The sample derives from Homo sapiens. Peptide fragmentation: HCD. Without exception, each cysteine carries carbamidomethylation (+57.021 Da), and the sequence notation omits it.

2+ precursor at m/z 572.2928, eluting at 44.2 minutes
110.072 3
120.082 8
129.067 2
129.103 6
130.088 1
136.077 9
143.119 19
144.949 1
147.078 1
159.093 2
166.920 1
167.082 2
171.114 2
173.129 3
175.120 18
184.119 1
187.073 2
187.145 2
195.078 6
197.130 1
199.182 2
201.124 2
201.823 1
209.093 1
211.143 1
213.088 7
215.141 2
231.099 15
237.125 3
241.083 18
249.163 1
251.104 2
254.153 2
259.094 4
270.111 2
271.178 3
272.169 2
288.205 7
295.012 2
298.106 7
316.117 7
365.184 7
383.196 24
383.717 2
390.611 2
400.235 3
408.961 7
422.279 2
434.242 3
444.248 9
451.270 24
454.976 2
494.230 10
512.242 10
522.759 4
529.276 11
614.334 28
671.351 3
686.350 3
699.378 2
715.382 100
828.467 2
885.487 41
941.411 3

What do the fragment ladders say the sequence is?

For the precursor at m/z 572.2928 in charge state 2+, the neutral mass is 1142.571 Da.

Reading from the C-terminal end, the y series starts at water plus a proton (19.018):
y1 175.120: +156.102 = R
y2 288.205: +113.085 = L/I
y3 451.270: +163.065 = Y
y4 614.334: +163.064 = Y
y5 715.382: +101.048 = T
y6 828.467: +113.085 = L/I
y7 885.487: +57.020 = G
Final y -> MH+: 258.09 = possibly E + E

b-ion series, N-terminus onward, starting at 1.007 (a proton):
b2 259.094: +258.087 = possibly E + E
b3 316.117: +57.023 = G

These singly charged ions give only part of the sequence: [258.087]GLTYYLR. Leu and Ile weigh the same, so both are written L.

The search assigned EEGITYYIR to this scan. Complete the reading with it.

Gap 258.087 -> EE (258.085)
Whole peptide: calculated 1142.561 Da, measured 1142.571.

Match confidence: 99%
Fragment assignments:
* 715.382 = y5
* 885.487 = y7
* 614.334 = y4
* 451.270 = y3
* 143.119 = internal GI-CO
* 241.083 = b2-H2O
* 175.120 = y1
* 231.099 = a2
* 512.242 = b5-H2O
* 136.077 = Imm-Y
* 288.205 = y2
* 316.117 = b3
* 298.106 = b3-H2O
* 259.094 = b2
* 434.242 = y3-NH3
* 271.178 = y2-NH3
* 828.467 = y6
* 171.114 = internal GI
* 215.141 = internal IT
* 187.145 = internal IT-CO
* 187.073 = internal EG
* 197.130 = internal IT-H2O